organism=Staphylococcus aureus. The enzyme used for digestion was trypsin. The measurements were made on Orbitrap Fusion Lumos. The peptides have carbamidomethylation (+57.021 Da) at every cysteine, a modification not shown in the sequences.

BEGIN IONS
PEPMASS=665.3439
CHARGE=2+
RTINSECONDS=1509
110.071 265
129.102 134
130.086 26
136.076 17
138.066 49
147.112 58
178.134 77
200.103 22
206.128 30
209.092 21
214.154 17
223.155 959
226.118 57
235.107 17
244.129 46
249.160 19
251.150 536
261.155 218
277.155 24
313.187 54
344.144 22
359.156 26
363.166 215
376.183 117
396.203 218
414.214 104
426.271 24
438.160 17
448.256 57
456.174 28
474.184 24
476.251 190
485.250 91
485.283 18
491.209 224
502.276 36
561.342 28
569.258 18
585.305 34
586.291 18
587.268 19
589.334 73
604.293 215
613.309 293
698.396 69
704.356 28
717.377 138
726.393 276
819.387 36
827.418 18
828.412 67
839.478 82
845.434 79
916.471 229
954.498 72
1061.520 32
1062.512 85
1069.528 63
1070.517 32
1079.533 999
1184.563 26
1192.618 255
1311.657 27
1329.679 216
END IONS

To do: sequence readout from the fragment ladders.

The precursor ion (m/z 665.3439, charge 2+) has a neutral mass of 1328.673 Da.

y series, read from the C-terminus, beginning at water plus a proton (19.018):
y1 147.112: +128.094 = K
y2 261.155: +114.043 = N
y3 376.183: +115.028 = D
y4 491.209: +115.026 = D
y5 604.293: +113.084 = L/I
y6 717.377: +113.084 = L/I
y7 845.434: +128.057 = Q
y8 916.471: +71.037 = A
y9 1079.533: +163.062 = Y
y10 1192.618: +113.085 = L/I
Step from the final y ion to the whole peptide (MH+): 137.06 = H

b series, N-terminal residue first, counted from a proton (1.007):
b2 251.150: +250.143 = perhaps H + L/I (order unknown)
b3 414.214: +163.064 = Y
b4 485.250: +71.036 = A
b5 613.309: +128.059 = Q
b6 726.393: +113.084 = L/I
b7 839.478: +113.085 = L/I
b8 954.498: +115.020 = D
b9 1069.528: +115.030 = D
The gap from the last b ion to the whole peptide (MH+, less water) is 242.14, which corresponds to perhaps E + L/I, or K + N (order unknown)

Peptide: HIYAQIIDDNK | calculated mass: 1328.672 Da. The ladders do not distinguish L from I.

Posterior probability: 0.99
Interpreted peaks: 110.071 [immonium H], 129.102 [y1-H2O], 130.086 [y1-NH3], 136.076 [immonium Y], 147.112 [y1], 200.103 [int AQ], 223.155 [a2], 235.107 [int YA], 244.129 [y2-NH3], 249.160 [int IY-CO], 251.150 [b2], 261.155 [y2], 277.155 [int IY], 313.187 [int AQI], 344.144 [int IDD], 359.156 [y3-NH3], 363.166 [int YAQ], 376.183 [y3], 396.203 [b3-H2O], 414.214 [b3], 426.271 [int AQII], 474.184 [y4-NH3], 476.251 [int IYAQ], 485.250 [b4], 491.209 [y4], 587.268 [y5-NH3], 604.293 [y5], 613.309 [b5], 698.396 [a6], 717.377 [y6], 726.393 [b6], 827.418 [y7-H2O], 828.412 [y7-NH3], 839.478 [b7], 845.434 [y7], 916.471 [y8], 954.498 [b8], 1061.520 [y9-H2O], 1062.512 [y9-NH3], 1069.528 [b9], 1079.533 [y9], 1192.618 [y10], 1329.679 [precursor]